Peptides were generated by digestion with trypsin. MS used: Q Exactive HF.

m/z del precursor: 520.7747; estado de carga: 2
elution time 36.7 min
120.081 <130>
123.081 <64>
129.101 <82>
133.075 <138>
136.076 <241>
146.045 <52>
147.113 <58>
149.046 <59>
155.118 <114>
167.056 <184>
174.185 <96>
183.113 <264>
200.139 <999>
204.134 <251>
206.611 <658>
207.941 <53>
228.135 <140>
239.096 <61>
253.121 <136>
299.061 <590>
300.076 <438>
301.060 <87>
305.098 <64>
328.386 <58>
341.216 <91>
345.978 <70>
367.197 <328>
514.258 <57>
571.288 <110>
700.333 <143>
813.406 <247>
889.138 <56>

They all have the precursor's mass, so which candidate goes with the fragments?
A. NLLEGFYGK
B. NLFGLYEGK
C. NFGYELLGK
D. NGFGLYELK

Choose A, NLLEGFYGK. The b and y ion matches total 9 for A, 4 for B, 2 for C and 1 for D.

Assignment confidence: 0.99
Fragment annotation: 200.139 [a2], 367.197 [y3], 204.134 [y2], 813.406 [y7], 136.076 [imm(Y)], 700.333 [y6], 228.135 [b2], 120.081 [imm(F)], 571.288 [y5], 341.216 [b3], 129.101 [y1-18], 147.113 [y1], 514.258 [y4]